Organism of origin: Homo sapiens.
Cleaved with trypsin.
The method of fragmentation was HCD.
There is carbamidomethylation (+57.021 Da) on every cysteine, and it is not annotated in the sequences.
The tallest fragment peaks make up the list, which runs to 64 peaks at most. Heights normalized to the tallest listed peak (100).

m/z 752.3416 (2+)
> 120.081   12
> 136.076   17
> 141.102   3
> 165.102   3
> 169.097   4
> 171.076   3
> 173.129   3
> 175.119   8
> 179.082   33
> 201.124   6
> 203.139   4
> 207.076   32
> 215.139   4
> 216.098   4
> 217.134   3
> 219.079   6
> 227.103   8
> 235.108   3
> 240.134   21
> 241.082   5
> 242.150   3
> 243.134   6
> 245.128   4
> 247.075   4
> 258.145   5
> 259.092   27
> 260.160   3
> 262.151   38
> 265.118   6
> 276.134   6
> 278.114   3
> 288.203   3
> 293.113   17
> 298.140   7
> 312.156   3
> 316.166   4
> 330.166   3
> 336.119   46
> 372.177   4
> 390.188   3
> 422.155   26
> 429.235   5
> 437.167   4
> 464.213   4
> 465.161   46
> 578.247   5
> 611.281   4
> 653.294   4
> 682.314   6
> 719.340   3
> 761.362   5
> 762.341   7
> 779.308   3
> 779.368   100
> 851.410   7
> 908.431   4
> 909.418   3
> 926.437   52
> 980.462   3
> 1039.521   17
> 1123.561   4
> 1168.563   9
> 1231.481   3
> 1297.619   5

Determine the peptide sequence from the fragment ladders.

The neutral mass is 1502.669 Da for the 2+ precursor at m/z 752.3416.

y ladder (C-terminus first), start = water + proton (19.018):
y1 175.119: +156.101 = R
y2 262.151: +87.032 = S
y4 464.213: +202.062 = tentatively A + M, or D + S, order unknown
y5 611.281: +147.068 = F
y6 682.314: +71.033 = A
y7 779.368: +97.054 = P
y8 926.437: +147.069 = F
y9 1039.521: +113.084 = L/I
y10 1168.563: +129.042 = E
Delta mass, final y ion to intact peptide (MH+): 335.11 = residues not identified by this step

The b series goes from the N-terminus, and its starting value is a proton (1.007):
b1 207.076: +206.069 = Y with the terminal +43.01
b2 336.119: +129.043 = E
b3 465.161: +129.042 = E
b4 578.247: +113.086 = L/I

The steps fix (+43.01)-YEELFPAF{202.062}SR, where a mass stands for residues that they leave open. Read L as L or I.

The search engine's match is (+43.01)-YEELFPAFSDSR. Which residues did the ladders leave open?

SD accounts for the 202.062 gap (calc. 202.059).
Whole peptide: calculated 1502.668 Da, measured 1502.669.

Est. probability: 99%
Explained peaks:
  779.368 y7
  926.437 y8
  336.119 b2
  465.161 b3
  262.151 y2
  179.082 a1
  207.076 b1
  259.092 int. EE
  136.076 Y immonium
  1039.521 y9
  120.081 F immonium
  1168.563 y10
  175.119 y1
  762.341 y7-NH3
  682.314 y6
  243.134 int. EL
  761.362 y7-H2O
  578.247 b4
  241.082 int. EE-H2O
  316.166 int. FPA
  215.139 int. EL-CO
  908.431 y8-H2O
  437.167 a3
  372.177 int. EEL
  245.128 y2-NH3
  611.281 y5
  169.097 int. PA
  464.213 y4
  141.102 int. PA-CO
  390.188 y7++
  909.418 y8-NH3
  235.108 int. FS